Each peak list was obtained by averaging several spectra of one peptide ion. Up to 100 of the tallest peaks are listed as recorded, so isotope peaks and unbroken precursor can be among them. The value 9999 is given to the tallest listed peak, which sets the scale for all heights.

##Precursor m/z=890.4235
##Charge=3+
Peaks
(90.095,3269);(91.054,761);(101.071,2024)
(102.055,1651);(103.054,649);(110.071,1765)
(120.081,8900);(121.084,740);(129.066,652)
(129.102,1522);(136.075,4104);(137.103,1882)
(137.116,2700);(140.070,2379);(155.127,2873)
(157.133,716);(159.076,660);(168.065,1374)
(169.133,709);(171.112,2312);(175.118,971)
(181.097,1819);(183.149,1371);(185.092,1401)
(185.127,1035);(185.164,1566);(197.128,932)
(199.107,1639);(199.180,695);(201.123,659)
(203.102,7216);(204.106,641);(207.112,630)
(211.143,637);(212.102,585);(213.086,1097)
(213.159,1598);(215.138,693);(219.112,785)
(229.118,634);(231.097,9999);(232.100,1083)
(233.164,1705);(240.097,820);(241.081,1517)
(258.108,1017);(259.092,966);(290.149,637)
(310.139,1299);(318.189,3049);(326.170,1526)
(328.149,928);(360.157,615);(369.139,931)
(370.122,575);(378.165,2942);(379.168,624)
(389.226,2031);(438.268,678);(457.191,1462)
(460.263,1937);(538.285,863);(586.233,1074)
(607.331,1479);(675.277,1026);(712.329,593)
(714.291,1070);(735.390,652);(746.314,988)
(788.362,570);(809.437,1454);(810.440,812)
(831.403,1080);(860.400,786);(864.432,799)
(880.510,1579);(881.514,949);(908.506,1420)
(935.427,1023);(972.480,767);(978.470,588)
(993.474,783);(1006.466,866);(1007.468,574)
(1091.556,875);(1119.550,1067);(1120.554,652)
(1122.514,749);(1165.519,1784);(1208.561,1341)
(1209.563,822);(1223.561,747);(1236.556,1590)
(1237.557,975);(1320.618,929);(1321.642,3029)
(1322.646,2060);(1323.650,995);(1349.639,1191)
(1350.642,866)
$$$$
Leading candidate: TEFLFMDR[Label:13C(6)15N(4)]DALPTEEEQFAAYK[Label:13C(6)15N(2)], very high
Elemental formula: C108[13C]12H175N21[15N]6O39S
Theoretical neutral mass: 2668.2486 Da
Matched intensity: 66%
Bond coverage: 15 of 21
Order not shown by the fragments: T1-E2, L4-D9
Peak annotations:
- 231.10: b2
- 120.08: immonium F
- 203.10: a2
- 136.08: immonium Y
- 318.19: y2
- 1321.64: a11
- 378.17: b3
- 155.13: y1
- 137.12: y1-H2O
- 171.11: int(PT-CO)
- 1322.65: a11 isotope
- 389.23: y3
- 101.07: immonium Q
- 460.26: y4
- 181.10: int(PT-H2O)
- 1165.52: b9
- 102.06: immonium E
- 199.11: int(PT)
- 1236.56: b10
- 241.08: int(EE-H2O)
- 607.33: y5
- 457.19: int(PTEE)
- 183.15: int(LP-CO)
- 1208.56: a10
- 310.14: int(PTE-H2O)
- 1349.64: b11
- 213.09: b2-H2O
- 232.10: b2 isotope
- 586.23: int(PTEEE)
- 714.29: int(PTEEEQ)
- 185.13: int(AL)
- 258.11: int(EQ)
- 1323.65: a11 2nd isotope
- 1237.56: b10 isotope
- 259.09: int(EE)
- 1320.62: y11
- 328.15: int(PTE)
- 1350.64: b11 isotope
- 1209.56: a10 isotope
- 240.10: int(EQ-H2O)
- 864.43: y7
- 219.11: int(FA)
- 993.47: y8
- 1122.51: y9
- 1223.56: y10
- 121.08: immonium F isotope
- 157.13: int(AL-CO)
- 735.39: y6
- 204.11: a2 isotope
- 211.14: int(LP)
- 290.15: int(FAA)
- 379.17: b3 isotope
- 360.16: b3-H2O

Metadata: The material is from Escherichia coli. MS2 fragmentation method: HCD.